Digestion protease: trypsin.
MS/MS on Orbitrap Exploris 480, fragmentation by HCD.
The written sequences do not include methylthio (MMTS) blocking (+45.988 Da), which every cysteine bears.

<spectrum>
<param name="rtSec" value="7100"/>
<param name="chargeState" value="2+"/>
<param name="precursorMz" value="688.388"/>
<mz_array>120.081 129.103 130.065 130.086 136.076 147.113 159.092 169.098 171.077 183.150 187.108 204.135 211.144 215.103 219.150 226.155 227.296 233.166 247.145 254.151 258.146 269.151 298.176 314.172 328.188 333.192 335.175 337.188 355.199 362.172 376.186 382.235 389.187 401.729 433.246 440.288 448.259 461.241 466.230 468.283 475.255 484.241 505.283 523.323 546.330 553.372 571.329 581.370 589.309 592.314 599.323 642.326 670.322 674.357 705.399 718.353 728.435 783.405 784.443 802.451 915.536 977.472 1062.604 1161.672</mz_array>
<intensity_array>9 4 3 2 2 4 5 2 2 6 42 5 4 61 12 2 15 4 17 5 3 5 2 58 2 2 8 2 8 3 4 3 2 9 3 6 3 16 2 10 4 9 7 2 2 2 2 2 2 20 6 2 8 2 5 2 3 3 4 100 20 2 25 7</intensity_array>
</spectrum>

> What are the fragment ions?
147.113  y1
204.135  y2
335.175  y3
448.259  y4
505.283  y5
592.314  y6
705.399  y7
802.451  y8
401.729  y8++
915.536  y9
1062.604  y10
1161.672  y11
215.103  b2
314.172  b3
461.241  b4
129.103  y1-H2O
130.086  y1-NH3
784.443  y8-H2O
187.108  a2
433.246  a4
183.150  int(LP-CO)
211.144  int(LP)
219.150  int(VF-CO)
247.145  int(VF)
258.146  int(ISG)
298.176  int(PIS)
355.199  int(PISG)
389.187  int(SGLM)
468.283  int(PISGL)
599.323  int(PISGLM)
120.081  imm. F

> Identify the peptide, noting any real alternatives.
DVVFLPISGLMGK [99%]